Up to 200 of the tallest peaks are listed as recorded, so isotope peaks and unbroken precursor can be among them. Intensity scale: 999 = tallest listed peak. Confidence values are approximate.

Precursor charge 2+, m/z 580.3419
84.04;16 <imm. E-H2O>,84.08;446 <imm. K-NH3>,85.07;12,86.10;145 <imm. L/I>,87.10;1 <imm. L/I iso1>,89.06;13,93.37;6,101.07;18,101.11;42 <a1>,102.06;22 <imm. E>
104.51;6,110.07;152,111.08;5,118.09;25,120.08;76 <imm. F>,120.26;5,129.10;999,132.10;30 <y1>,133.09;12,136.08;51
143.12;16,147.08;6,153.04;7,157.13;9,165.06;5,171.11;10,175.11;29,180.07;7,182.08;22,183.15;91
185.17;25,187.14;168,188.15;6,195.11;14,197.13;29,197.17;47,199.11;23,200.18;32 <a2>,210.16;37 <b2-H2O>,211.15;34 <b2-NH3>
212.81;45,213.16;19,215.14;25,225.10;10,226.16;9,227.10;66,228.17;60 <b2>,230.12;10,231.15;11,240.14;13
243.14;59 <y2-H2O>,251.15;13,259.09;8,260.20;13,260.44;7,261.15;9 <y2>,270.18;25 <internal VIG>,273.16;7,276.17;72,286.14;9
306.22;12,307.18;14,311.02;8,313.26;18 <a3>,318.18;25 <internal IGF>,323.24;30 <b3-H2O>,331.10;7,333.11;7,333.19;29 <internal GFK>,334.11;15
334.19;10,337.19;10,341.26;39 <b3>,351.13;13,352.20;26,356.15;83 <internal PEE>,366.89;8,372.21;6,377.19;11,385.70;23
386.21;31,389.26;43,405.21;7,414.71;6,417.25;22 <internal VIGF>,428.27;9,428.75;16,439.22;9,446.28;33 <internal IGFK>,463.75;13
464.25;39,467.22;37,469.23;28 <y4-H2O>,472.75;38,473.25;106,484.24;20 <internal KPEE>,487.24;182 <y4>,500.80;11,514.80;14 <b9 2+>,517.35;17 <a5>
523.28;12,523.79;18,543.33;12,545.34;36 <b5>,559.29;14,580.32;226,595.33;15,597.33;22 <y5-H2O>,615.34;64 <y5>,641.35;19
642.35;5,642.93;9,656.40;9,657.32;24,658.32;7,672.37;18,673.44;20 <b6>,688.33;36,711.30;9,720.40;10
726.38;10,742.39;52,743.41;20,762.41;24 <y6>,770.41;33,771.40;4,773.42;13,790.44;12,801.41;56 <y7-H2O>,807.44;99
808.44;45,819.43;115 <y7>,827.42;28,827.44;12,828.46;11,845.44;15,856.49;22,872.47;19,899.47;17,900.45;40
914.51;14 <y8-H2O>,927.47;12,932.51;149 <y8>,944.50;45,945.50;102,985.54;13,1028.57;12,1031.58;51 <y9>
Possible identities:
#1 KVIGFKPEEI | 99%
Formula: C55H90N12O15
Calculated monoisotopic mass: 1158.6649 Da
Explained intensity: 36%
Backbone bonds with an ion: 8 of 9
From protein: Unconventional myosin-Id (MYO1D, O94832)
Species: Homo sapiens
Precursor neutral mass: 1158.669 Da
Residues whose order the peaks leave open: P7-E8
Probable second peptide in the scan: TLHSRFLEGV [z=2] - 118.09 (y1); 175.11 (y2); 215.14 (b2); 352.20 (b3); 595.33 (b5); 720.40 (y6); 807.44 (y7); 944.50 (y8)

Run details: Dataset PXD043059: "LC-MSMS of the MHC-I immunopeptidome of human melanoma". The sample was sourced from Homo sapiens. The sample: extract: MHC class I immunoprecipitated peptides. The peptides were not produced by a protease digestion step. Instrument used: orbitrap.